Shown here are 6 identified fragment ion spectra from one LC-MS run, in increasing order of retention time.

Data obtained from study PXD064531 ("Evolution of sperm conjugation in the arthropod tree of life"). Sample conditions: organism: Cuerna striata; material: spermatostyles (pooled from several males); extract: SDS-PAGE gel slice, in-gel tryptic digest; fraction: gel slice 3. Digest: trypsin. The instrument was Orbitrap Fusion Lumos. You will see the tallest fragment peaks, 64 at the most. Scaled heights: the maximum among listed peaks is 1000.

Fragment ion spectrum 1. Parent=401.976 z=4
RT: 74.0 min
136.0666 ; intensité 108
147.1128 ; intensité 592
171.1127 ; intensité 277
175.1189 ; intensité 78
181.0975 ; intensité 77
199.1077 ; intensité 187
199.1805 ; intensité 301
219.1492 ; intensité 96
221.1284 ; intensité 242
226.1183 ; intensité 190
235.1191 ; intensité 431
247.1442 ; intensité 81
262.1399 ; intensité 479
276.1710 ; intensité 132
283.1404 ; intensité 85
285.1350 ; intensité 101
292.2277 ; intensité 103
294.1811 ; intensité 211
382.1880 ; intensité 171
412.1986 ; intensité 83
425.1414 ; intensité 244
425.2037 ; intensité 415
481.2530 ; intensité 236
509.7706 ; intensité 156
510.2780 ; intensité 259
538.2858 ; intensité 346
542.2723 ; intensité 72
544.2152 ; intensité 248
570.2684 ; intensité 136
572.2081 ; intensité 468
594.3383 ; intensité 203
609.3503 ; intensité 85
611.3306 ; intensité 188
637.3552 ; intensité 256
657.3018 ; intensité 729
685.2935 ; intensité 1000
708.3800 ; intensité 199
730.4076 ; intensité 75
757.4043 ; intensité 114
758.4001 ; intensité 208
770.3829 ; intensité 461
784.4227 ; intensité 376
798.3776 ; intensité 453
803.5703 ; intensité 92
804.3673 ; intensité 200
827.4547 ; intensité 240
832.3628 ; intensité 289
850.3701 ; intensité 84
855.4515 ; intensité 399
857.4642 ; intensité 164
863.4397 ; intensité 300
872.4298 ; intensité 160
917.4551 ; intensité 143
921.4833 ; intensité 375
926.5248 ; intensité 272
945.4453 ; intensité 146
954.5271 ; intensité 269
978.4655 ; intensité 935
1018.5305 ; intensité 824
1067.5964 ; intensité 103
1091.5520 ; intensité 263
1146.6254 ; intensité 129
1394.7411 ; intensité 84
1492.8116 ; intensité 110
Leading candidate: IPTFKPHFVLYDK - confident
Molecular formula: C80H117N17O18
Calculated monoisotopic mass: 1603.8762 Da
Annotation:
136.0666 ; intensité 108 (none)
147.1128 ; intensité 592 (y1)
171.1127 ; intensité 277 (none)
175.1189 ; intensité 78 (none)
181.0975 ; intensité 77 (none)
199.1077 ; intensité 187 (none)
199.1805 ; intensité 301 (none)
219.1492 ; intensité 96 (none)
221.1284 ; intensité 242 (none)
226.1183 ; intensité 190 (none)
235.1191 ; intensité 431 (none)
247.1442 ; intensité 81 (none)
262.1399 ; intensité 479 (y2)
276.1710 ; intensité 132 (none)
283.1404 ; intensité 85 (none)
285.1350 ; intensité 101 (none)
292.2277 ; intensité 103 (none)
294.1811 ; intensité 211 (b5++)
382.1880 ; intensité 171 (int. PHF)
412.1986 ; intensité 83 (none)
425.1414 ; intensité 244 (none)
425.2037 ; intensité 415 (y3)
481.2530 ; intensité 236 (int. PHFV)
509.7706 ; intensité 156 (y8++)
510.2780 ; intensité 259 (int. FKPH)
538.2858 ; intensité 346 (y4)
542.2723 ; intensité 72 (none)
544.2152 ; intensité 248 (none)
570.2684 ; intensité 136 (none)
572.2081 ; intensité 468 (none)
594.3383 ; intensité 203 (int. PHFVL)
609.3503 ; intensité 85 (none)
611.3306 ; intensité 188 (none)
637.3552 ; intensité 256 (y5)
657.3018 ; intensité 729 (none)
685.2935 ; intensité 1000 (none)
708.3800 ; intensité 199 (int. PTFKPH)
730.4076 ; intensité 75 (none)
757.4043 ; intensité 114 (int. PHFVLY)
758.4001 ; intensité 208 (none)
770.3829 ; intensité 461 (none)
784.4227 ; intensité 376 (y6)
798.3776 ; intensité 453 (none)
803.5703 ; intensité 92 (none)
804.3673 ; intensité 200 (none)
827.4547 ; intensité 240 (none)
832.3628 ; intensité 289 (none)
850.3701 ; intensité 84 (none)
855.4515 ; intensité 399 (none)
857.4642 ; intensité 164 (none)
863.4397 ; intensité 300 (none)
872.4298 ; intensité 160 (none)
917.4551 ; intensité 143 (none)
921.4833 ; intensité 375 (y7)
926.5248 ; intensité 272 (none)
945.4453 ; intensité 146 (none)
954.5271 ; intensité 269 (none)
978.4655 ; intensité 935 (none)
1018.5305 ; intensité 824 (y8)
1067.5964 ; intensité 103 (b9)
1091.5520 ; intensité 263 (none)
1146.6254 ; intensité 129 (y9)
1394.7411 ; intensité 84 (y11)
1492.8116 ; intensité 110 (none)

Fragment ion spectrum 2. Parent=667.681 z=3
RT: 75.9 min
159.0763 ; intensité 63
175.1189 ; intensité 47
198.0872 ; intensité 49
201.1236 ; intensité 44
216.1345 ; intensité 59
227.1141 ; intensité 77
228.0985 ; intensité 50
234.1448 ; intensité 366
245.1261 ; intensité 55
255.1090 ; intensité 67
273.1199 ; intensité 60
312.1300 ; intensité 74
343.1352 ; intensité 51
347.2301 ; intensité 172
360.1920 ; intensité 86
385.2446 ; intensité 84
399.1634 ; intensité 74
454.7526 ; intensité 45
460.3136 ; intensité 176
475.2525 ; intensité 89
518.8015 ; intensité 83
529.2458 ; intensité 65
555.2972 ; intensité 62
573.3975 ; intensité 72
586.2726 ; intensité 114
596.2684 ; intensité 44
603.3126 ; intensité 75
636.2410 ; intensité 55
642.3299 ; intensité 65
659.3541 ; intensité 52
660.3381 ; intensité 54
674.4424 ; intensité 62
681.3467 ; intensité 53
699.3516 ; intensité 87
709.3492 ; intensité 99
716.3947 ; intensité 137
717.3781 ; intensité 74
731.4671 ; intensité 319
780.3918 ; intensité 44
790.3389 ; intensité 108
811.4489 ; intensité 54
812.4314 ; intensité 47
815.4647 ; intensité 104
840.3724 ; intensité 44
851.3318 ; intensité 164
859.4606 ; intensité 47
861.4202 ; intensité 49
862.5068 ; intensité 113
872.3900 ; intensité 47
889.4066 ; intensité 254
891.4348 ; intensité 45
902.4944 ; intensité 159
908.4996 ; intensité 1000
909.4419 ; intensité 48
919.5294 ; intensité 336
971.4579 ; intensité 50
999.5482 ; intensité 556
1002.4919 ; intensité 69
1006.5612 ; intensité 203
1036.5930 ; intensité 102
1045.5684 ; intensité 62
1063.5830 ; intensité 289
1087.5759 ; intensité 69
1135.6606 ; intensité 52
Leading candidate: DDNGKPYVLPSVLQAEQK - probable
Molecular formula: C88H141N23O30
Calculated monoisotopic mass: 2000.0215 Da
Annotation:
159.0763 ; intensité 63 (none)
175.1189 ; intensité 47 (none)
198.0872 ; intensité 49 (none)
201.1236 ; intensité 44 (none)
216.1345 ; intensité 59 (none)
227.1141 ; intensité 77 (none)
228.0985 ; intensité 50 (none)
234.1448 ; intensité 366 (none)
245.1261 ; intensité 55 (none)
255.1090 ; intensité 67 (none)
273.1199 ; intensité 60 (none)
312.1300 ; intensité 74 (none)
343.1352 ; intensité 51 (none)
347.2301 ; intensité 172 (none)
360.1920 ; intensité 86 (int. PYV)
385.2446 ; intensité 84 (none)
399.1634 ; intensité 74 (none)
454.7526 ; intensité 45 (none)
460.3136 ; intensité 176 (none)
475.2525 ; intensité 89 (y4)
518.8015 ; intensité 83 (none)
529.2458 ; intensité 65 (none)
555.2972 ; intensité 62 (none)
573.3975 ; intensité 72 (none)
586.2726 ; intensité 114 (none)
596.2684 ; intensité 44 (none)
603.3126 ; intensité 75 (y5)
636.2410 ; intensité 55 (none)
642.3299 ; intensité 65 (none)
659.3541 ; intensité 52 (none)
660.3381 ; intensité 54 (none)
674.4424 ; intensité 62 (none)
681.3467 ; intensité 53 (none)
699.3516 ; intensité 87 (none)
709.3492 ; intensité 99 (none)
716.3947 ; intensité 137 (y6)
717.3781 ; intensité 74 (none)
731.4671 ; intensité 319 (none)
780.3918 ; intensité 44 (none)
790.3389 ; intensité 108 (b7)
811.4489 ; intensité 54 (none)
812.4314 ; intensité 47 (none)
815.4647 ; intensité 104 (y7)
840.3724 ; intensité 44 (none)
851.3318 ; intensité 164 (none)
859.4606 ; intensité 47 (none)
861.4202 ; intensité 49 (none)
862.5068 ; intensité 113 (none)
872.3900 ; intensité 47 (none)
889.4066 ; intensité 254 (b8)
891.4348 ; intensité 45 (none)
902.4944 ; intensité 159 (y8)
908.4996 ; intensité 1000 (none)
909.4419 ; intensité 48 (none)
919.5294 ; intensité 336 (none)
971.4579 ; intensité 50 (none)
999.5482 ; intensité 556 (y9)
1002.4919 ; intensité 69 (b9)
1006.5612 ; intensité 203 (none)
1036.5930 ; intensité 102 (none)
1045.5684 ; intensité 62 (none)
1063.5830 ; intensité 289 (none)
1087.5759 ; intensité 69 (none)
1135.6606 ; intensité 52 (none)
Apparently also in the isolation window: HLTDEIAEQISQC(cam)ADDR, 3+, precursor 667.64. Ions: y1 175.1189, b5 596.2684, y5 636.2410, b6 709.3492, b7 780.3918, y7 851.3318

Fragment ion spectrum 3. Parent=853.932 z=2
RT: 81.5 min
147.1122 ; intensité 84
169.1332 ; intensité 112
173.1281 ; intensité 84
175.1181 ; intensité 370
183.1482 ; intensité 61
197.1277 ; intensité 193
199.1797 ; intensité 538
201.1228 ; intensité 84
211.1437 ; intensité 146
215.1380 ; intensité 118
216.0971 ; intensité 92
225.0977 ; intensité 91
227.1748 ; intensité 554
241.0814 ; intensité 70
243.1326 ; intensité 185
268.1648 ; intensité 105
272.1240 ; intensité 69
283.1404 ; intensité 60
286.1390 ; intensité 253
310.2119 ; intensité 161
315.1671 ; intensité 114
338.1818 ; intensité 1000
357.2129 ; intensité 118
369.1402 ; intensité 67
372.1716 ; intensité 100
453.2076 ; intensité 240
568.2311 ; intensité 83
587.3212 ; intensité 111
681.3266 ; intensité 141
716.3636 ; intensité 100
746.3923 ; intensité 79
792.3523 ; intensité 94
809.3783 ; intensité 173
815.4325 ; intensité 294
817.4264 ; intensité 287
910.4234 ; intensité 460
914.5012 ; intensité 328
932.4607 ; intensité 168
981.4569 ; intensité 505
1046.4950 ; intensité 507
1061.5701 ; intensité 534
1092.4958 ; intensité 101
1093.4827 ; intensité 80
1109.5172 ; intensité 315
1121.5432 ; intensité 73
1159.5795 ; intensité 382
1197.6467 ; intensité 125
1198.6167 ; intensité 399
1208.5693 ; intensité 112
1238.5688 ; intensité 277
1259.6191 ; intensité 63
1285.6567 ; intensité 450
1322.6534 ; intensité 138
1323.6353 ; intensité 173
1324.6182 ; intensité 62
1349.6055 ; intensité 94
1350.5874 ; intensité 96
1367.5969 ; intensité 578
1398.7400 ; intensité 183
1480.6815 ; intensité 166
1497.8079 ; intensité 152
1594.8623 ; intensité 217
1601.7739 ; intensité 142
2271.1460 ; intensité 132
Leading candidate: LLIEEQATQLDDYR - confident
Molecular formula: C74H119N19O27
Calculated monoisotopic mass: 1705.8523 Da
Annotation:
147.1122 ; intensité 84 (none)
169.1332 ; intensité 112 (none)
173.1281 ; intensité 84 (none)
175.1181 ; intensité 370 (y1)
183.1482 ; intensité 61 (none)
197.1277 ; intensité 193 (none)
199.1797 ; intensité 538 (a2)
201.1228 ; intensité 84 (none)
211.1437 ; intensité 146 (none)
215.1380 ; intensité 118 (int. IE-CO)
216.0971 ; intensité 92 (none)
225.0977 ; intensité 91 (none)
227.1748 ; intensité 554 (b2)
241.0814 ; intensité 70 (none)
243.1326 ; intensité 185 (int. IE)
268.1648 ; intensité 105 (none)
272.1240 ; intensité 69 (none)
283.1404 ; intensité 60 (none)
286.1390 ; intensité 253 (none)
310.2119 ; intensité 161 (none)
315.1671 ; intensité 114 (none)
338.1818 ; intensité 1000 (y2)
357.2129 ; intensité 118 (none)
369.1402 ; intensité 67 (none)
372.1716 ; intensité 100 (none)
453.2076 ; intensité 240 (y3)
568.2311 ; intensité 83 (y4)
587.3212 ; intensité 111 (none)
681.3266 ; intensité 141 (y5)
716.3636 ; intensité 100 (none)
746.3923 ; intensité 79 (none)
792.3523 ; intensité 94 (y6-NH3)
809.3783 ; intensité 173 (y6)
815.4325 ; intensité 294 (none)
817.4264 ; intensité 287 (none)
910.4234 ; intensité 460 (y7)
914.5012 ; intensité 328 (none)
932.4607 ; intensité 168 (none)
981.4569 ; intensité 505 (y8)
1046.4950 ; intensité 507 (none)
1061.5701 ; intensité 534 (none)
1092.4958 ; intensité 101 (y9-NH3)
1093.4827 ; intensité 80 (none)
1109.5172 ; intensité 315 (y9)
1121.5432 ; intensité 73 (none)
1159.5795 ; intensité 382 (none)
1197.6467 ; intensité 125 (none)
1198.6167 ; intensité 399 (none)
1208.5693 ; intensité 112 (none)
1238.5688 ; intensité 277 (y10)
1259.6191 ; intensité 63 (none)
1285.6567 ; intensité 450 (none)
1322.6534 ; intensité 138 (none)
1323.6353 ; intensité 173 (none)
1324.6182 ; intensité 62 (none)
1349.6055 ; intensité 94 (y11-H2O)
1350.5874 ; intensité 96 (y11-NH3)
1367.5969 ; intensité 578 (y11)
1398.7400 ; intensité 183 (none)
1480.6815 ; intensité 166 (y12)
1497.8079 ; intensité 152 (none)
1594.8623 ; intensité 217 (none)
1601.7739 ; intensité 142 (none)
2271.1460 ; intensité 132 (none)

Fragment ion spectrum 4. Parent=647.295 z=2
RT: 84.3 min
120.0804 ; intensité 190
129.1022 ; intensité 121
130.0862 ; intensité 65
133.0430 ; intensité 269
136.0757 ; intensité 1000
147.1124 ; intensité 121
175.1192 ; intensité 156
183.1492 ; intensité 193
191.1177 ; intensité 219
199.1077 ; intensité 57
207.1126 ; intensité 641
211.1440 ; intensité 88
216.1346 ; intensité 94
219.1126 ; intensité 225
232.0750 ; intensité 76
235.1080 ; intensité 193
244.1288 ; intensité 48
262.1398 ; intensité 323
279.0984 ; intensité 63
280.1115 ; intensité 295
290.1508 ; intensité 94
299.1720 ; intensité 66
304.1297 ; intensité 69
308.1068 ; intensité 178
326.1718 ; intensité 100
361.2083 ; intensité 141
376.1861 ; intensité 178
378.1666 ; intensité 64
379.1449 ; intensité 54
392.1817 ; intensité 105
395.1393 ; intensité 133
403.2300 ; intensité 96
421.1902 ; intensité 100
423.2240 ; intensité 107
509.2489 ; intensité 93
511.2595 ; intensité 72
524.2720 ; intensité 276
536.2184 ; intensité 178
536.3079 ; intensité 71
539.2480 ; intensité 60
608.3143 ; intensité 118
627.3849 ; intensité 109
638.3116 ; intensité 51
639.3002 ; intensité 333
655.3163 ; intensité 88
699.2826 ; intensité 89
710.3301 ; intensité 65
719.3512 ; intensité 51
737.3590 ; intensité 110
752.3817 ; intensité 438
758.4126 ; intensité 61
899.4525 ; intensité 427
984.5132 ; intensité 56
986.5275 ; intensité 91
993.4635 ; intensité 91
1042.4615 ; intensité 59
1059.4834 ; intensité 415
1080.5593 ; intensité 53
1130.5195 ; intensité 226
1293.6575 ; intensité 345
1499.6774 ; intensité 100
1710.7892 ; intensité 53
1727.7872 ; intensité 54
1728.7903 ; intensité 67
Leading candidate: YAC(cam)FLDYVDK - confident
Molecular formula: C60H84N12O18S
Calculated monoisotopic mass: 1292.5747 Da
Annotation:
120.0804 ; intensité 190 (immonium F)
129.1022 ; intensité 121 (y1-H2O)
130.0862 ; intensité 65 (y1-NH3)
133.0430 ; intensité 269 (immonium C(cam))
136.0757 ; intensité 1000 (immonium Y)
147.1124 ; intensité 121 (y1)
175.1192 ; intensité 156 (none)
183.1492 ; intensité 193 (none)
191.1177 ; intensité 219 (none)
199.1077 ; intensité 57 (none)
207.1126 ; intensité 641 (a2)
211.1440 ; intensité 88 (none)
216.1346 ; intensité 94 (none)
219.1126 ; intensité 225 (none)
232.0750 ; intensité 76 (int. AC(cam))
235.1080 ; intensité 193 (b2)
244.1288 ; intensité 48 (y2-H2O)
262.1398 ; intensité 323 (y2)
279.0984 ; intensité 63 (int. DY)
280.1115 ; intensité 295 (int. C(cam)F-CO)
290.1508 ; intensité 94 (none)
299.1720 ; intensité 66 (none)
304.1297 ; intensité 69 (none)
308.1068 ; intensité 178 (int. C(cam)F)
326.1718 ; intensité 100 (none)
361.2083 ; intensité 141 (y3)
376.1861 ; intensité 178 (int. FLD)
378.1666 ; intensité 64 (int. DYV)
379.1449 ; intensité 54 (int. AC(cam)F)
392.1817 ; intensité 105 (int. LDY)
395.1393 ; intensité 133 (b3)
403.2300 ; intensité 96 (none)
421.1902 ; intensité 100 (int. C(cam)FL)
423.2240 ; intensité 107 (none)
509.2489 ; intensité 93 (none)
511.2595 ; intensité 72 (none)
524.2720 ; intensité 276 (y4)
536.2184 ; intensité 178 (int. C(cam)FLD)
536.3079 ; intensité 71 (none)
539.2480 ; intensité 60 (int. FLDY)
608.3143 ; intensité 118 (none)
627.3849 ; intensité 109 (none)
638.3116 ; intensité 51 (none)
639.3002 ; intensité 333 (y5)
655.3163 ; intensité 88 (none)
699.2826 ; intensité 89 (none)
710.3301 ; intensité 65 (none)
719.3512 ; intensité 51 (none)
737.3590 ; intensité 110 (none)
752.3817 ; intensité 438 (y6)
758.4126 ; intensité 61 (none)
899.4525 ; intensité 427 (y7)
984.5132 ; intensité 56 (none)
986.5275 ; intensité 91 (none)
993.4635 ; intensité 91 (none)
1042.4615 ; intensité 59 (y8-NH3)
1059.4834 ; intensité 415 (y8)
1080.5593 ; intensité 53 (none)
1130.5195 ; intensité 226 (y9)
1293.6575 ; intensité 345 (none)
1499.6774 ; intensité 100 (none)
1710.7892 ; intensité 53 (none)
1727.7872 ; intensité 54 (none)
1728.7903 ; intensité 67 (none)

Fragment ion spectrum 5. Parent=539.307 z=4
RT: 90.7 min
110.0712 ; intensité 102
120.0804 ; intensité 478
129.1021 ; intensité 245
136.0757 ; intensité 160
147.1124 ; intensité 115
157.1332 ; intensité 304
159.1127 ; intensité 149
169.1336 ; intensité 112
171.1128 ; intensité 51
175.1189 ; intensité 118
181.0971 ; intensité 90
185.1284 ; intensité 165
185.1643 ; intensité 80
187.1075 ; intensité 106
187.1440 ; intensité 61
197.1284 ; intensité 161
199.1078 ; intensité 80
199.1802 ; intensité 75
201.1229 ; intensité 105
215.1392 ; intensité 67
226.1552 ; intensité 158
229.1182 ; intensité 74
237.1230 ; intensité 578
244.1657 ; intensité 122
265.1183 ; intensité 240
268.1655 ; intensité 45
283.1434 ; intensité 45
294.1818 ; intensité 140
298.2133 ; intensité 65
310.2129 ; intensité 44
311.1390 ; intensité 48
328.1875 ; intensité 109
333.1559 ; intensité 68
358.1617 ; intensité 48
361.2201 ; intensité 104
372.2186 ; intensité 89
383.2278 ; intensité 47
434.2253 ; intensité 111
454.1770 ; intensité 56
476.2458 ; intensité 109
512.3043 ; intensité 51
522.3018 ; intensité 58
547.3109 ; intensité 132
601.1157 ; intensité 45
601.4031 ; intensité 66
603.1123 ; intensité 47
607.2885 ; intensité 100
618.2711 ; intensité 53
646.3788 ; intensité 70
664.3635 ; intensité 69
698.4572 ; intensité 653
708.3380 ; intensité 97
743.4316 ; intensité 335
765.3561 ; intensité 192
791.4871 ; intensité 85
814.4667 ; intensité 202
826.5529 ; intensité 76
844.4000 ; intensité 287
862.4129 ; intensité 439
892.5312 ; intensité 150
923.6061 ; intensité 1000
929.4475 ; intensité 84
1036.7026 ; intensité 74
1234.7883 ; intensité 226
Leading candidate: QMQTFLGNPTIPKPSIILR - probable
Molecular formula: C98H164N26O26S
Calculated monoisotopic mass: 2153.2031 Da
Annotation:
110.0712 ; intensité 102 (none)
120.0804 ; intensité 478 (immonium F)
129.1021 ; intensité 245 (none)
136.0757 ; intensité 160 (none)
147.1124 ; intensité 115 (none)
157.1332 ; intensité 304 (none)
159.1127 ; intensité 149 (none)
169.1336 ; intensité 112 (none)
171.1128 ; intensité 51 (none)
175.1189 ; intensité 118 (y1)
181.0971 ; intensité 90 (none)
185.1284 ; intensité 165 (none)
185.1643 ; intensité 80 (none)
187.1075 ; intensité 106 (none)
187.1440 ; intensité 61 (none)
197.1284 ; intensité 161 (none)
199.1078 ; intensité 80 (none)
199.1802 ; intensité 75 (none)
201.1229 ; intensité 105 (none)
215.1392 ; intensité 67 (none)
226.1552 ; intensité 158 (none)
229.1182 ; intensité 74 (none)
237.1230 ; intensité 578 (none)
244.1657 ; intensité 122 (none)
265.1183 ; intensité 240 (none)
268.1655 ; intensité 45 (none)
283.1434 ; intensité 45 (none)
294.1818 ; intensité 140 (none)
298.2133 ; intensité 65 (none)
310.2129 ; intensité 44 (none)
311.1390 ; intensité 48 (none)
328.1875 ; intensité 109 (none)
333.1559 ; intensité 68 (none)
358.1617 ; intensité 48 (none)
361.2201 ; intensité 104 (none)
372.2186 ; intensité 89 (none)
383.2278 ; intensité 47 (none)
434.2253 ; intensité 111 (none)
454.1770 ; intensité 56 (none)
476.2458 ; intensité 109 (none)
512.3043 ; intensité 51 (none)
522.3018 ; intensité 58 (none)
547.3109 ; intensité 132 (none)
601.1157 ; intensité 45 (none)
601.4031 ; intensité 66 (y5)
603.1123 ; intensité 47 (none)
607.2885 ; intensité 100 (none)
618.2711 ; intensité 53 (b5-H2O)
646.3788 ; intensité 70 (none)
664.3635 ; intensité 69 (none)
698.4572 ; intensité 653 (y6)
708.3380 ; intensité 97 (none)
743.4316 ; intensité 335 (none)
765.3561 ; intensité 192 (none)
791.4871 ; intensité 85 (none)
814.4667 ; intensité 202 (none)
826.5529 ; intensité 76 (y7)
844.4000 ; intensité 287 (none)
862.4129 ; intensité 439 (none)
892.5312 ; intensité 150 (none)
923.6061 ; intensité 1000 (y8)
929.4475 ; intensité 84 (none)
1036.7026 ; intensité 74 (none)
1234.7883 ; intensité 226 (y11)
Apparently also in the isolation window: AILVDLEPGTMDSVR, 3+, precursor 539.28. Ions: b2 185.1284, b3 298.2133, y3 361.2201, y4 476.2458, y5 607.2885, y6 708.3380, y7 765.3561, y8 862.4129

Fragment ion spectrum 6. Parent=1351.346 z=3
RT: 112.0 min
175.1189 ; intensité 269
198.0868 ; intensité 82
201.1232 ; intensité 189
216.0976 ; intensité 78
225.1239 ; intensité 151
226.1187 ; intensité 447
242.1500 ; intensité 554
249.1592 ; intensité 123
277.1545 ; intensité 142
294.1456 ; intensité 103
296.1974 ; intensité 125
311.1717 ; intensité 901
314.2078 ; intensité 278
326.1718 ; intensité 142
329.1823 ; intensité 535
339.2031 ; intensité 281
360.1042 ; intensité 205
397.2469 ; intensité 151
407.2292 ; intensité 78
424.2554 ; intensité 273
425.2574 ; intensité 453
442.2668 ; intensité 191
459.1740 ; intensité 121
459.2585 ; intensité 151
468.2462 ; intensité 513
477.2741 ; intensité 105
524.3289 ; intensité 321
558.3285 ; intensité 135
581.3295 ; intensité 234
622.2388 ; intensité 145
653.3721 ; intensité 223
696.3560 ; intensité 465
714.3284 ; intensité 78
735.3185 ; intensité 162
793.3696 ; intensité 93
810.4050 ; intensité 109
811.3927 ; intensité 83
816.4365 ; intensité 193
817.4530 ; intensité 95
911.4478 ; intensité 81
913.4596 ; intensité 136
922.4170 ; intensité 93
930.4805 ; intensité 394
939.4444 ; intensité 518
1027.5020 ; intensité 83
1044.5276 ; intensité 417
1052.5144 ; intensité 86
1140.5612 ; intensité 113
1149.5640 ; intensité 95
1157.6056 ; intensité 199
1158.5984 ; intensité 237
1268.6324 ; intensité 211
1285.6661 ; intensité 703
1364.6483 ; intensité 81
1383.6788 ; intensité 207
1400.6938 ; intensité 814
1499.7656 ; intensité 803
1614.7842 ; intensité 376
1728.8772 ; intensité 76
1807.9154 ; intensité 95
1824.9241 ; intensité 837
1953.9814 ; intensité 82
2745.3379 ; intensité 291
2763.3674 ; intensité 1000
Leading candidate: LQSILYVDEDIPQLELDNEPIDVDQLNNYEVLHR - confident
Molecular formula: C179H279N45O62
Calculated monoisotopic mass: 4051.0062 Da
Annotation:
175.1189 ; intensité 269 (y1)
198.0868 ; intensité 82 (int. QS-H2O)
201.1232 ; intensité 189 (int. SI)
216.0976 ; intensité 78 (int. QS)
225.1239 ; intensité 151 (b2-NH3)
226.1187 ; intensité 447 (int. PQ)
242.1500 ; intensité 554 (b2)
249.1592 ; intensité 123 (int. LY-CO)
277.1545 ; intensité 142 (int. LY)
294.1456 ; intensité 103 (none)
296.1974 ; intensité 125 (int. SIL-H2O)
311.1717 ; intensité 901 (b3-H2O)
314.2078 ; intensité 278 (int. SIL)
326.1718 ; intensité 142 (int. DIP)
329.1823 ; intensité 535 (b3)
339.2031 ; intensité 281 (int. IPQ)
360.1042 ; intensité 205 (int. DED)
397.2469 ; intensité 151 (none)
407.2292 ; intensité 78 (none)
424.2554 ; intensité 273 (b4-H2O)
425.2574 ; intensité 453 (y3)
442.2668 ; intensité 191 (b4)
459.1740 ; intensité 121 (int. VDED)
459.2585 ; intensité 151 (none)
468.2462 ; intensité 513 (int. PQLE)
477.2741 ; intensité 105 (int. SILY)
524.3289 ; intensité 321 (y4)
558.3285 ; intensité 135 (none)
581.3295 ; intensité 234 (int. PQLEL)
622.2388 ; intensité 145 (none)
653.3721 ; intensité 223 (y5)
696.3560 ; intensité 465 (int. PQLELD)
714.3284 ; intensité 78 (none)
735.3185 ; intensité 162 (none)
793.3696 ; intensité 93 (none)
810.4050 ; intensité 109 (none)
811.3927 ; intensité 83 (none)
816.4365 ; intensité 193 (y6)
817.4530 ; intensité 95 (none)
911.4478 ; intensité 81 (none)
913.4596 ; intensité 136 (y7-NH3)
922.4170 ; intensité 93 (none)
930.4805 ; intensité 394 (y7)
939.4444 ; intensité 518 (none)
1027.5020 ; intensité 83 (y8-NH3)
1044.5276 ; intensité 417 (y8)
1052.5144 ; intensité 86 (none)
1140.5612 ; intensité 113 (none)
1149.5640 ; intensité 95 (none)
1157.6056 ; intensité 199 (y9)
1158.5984 ; intensité 237 (none)
1268.6324 ; intensité 211 (y10-NH3)
1285.6661 ; intensité 703 (y10)
1364.6483 ; intensité 81 (none)
1383.6788 ; intensité 207 (none)
1400.6938 ; intensité 814 (y11)
1499.7656 ; intensité 803 (y12)
1614.7842 ; intensité 376 (y13)
1728.8772 ; intensité 76 (none)
1807.9154 ; intensité 95 (none)
1824.9241 ; intensité 837 (y15)
1953.9814 ; intensité 82 (y16)
2745.3379 ; intensité 291 (y23-H2O)
2763.3674 ; intensité 1000 (y23)